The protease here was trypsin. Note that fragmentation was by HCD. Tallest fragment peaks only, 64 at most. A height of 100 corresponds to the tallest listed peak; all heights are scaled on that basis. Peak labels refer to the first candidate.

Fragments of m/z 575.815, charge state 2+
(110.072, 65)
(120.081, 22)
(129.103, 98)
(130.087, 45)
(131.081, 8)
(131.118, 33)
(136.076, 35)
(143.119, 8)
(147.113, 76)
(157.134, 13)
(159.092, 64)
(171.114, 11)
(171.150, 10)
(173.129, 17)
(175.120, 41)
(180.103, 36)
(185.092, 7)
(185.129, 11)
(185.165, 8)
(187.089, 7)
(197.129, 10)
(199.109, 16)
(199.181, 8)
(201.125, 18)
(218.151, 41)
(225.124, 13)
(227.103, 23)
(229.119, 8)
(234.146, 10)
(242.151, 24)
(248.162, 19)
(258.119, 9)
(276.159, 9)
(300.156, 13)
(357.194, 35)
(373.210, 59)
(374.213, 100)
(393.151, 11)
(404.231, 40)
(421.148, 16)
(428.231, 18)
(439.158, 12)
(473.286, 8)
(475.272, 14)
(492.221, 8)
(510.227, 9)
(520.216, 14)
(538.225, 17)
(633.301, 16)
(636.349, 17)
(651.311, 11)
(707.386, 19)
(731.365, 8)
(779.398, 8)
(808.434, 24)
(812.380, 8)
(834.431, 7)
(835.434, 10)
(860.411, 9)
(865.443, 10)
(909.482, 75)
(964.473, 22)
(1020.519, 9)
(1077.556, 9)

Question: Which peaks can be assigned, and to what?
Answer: y_1 +R at 175.120, y_4 +NAL at 473.286, y_5 +Y at 636.349, y_6 +A at 707.386, y_7 +T at 808.434, y_8 +T at 909.482, b_2 +LQ at 242.151, y_9-NH3 at 1020.519, b_2-NH3 at 225.124, Y immonium at 136.076

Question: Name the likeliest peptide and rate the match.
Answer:
1. LQTTAYNALR [99%]

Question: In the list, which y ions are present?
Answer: y1, y4, y5, y6, y7 and y8.

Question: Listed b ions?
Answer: b2.

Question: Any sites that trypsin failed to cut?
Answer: Zero missed sites.

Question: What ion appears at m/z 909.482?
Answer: The ion at m/z 909.482 is y_8, corresponding to the last 8 residues (TTAYNALR), charge 1+.